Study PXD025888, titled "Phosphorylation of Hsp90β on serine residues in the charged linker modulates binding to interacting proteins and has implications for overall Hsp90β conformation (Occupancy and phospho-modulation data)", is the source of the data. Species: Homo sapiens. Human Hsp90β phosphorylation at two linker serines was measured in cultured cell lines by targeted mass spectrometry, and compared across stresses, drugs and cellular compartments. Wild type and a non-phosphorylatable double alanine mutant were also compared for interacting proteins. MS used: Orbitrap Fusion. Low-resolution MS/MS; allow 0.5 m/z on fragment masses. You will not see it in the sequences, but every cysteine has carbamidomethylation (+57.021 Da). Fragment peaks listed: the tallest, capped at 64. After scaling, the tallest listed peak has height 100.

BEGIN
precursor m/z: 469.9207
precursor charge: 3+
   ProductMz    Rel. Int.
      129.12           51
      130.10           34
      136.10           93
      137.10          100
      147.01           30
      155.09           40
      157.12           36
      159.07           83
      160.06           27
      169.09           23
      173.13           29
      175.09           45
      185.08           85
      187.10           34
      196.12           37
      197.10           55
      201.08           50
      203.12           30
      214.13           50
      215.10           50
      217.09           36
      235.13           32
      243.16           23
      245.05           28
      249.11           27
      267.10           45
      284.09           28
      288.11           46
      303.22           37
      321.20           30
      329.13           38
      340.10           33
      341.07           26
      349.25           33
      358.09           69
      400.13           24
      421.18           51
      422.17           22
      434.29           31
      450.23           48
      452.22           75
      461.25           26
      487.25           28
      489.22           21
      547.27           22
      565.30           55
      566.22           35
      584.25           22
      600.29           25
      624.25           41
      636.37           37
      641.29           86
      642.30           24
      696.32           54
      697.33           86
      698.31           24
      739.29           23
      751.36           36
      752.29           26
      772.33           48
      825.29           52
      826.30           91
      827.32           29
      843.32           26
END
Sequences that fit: {"K[Label:13C(6)15N(2)]ALMLAMGYHEK[Label:13C(6)15N(2)]": "99%"}
Modified residues: a heavy SILAC label on K1 and a heavy SILAC label on K12; Calculated monoisotopic mass: 1406.7385 Da; Precursor mass error: +1.2 ppm; Explained intensity: 27%; Organism: Homo sapiens; Stretches of unproven order: K1-L3
Matched peaks:
136.10	immonium Y
137.10	y(1)-H2O
155.09	y(1)
284.09	y(2)
321.20	b(3)
421.18	y(3)
452.22	b(4)
547.27	b(5)-H2O
565.30	b(5)
584.25	y(4)
636.37	b(6) or y(11)++
641.29	y(5)
642.30	y(5) 13C
772.33	y(6)
843.32	y(7)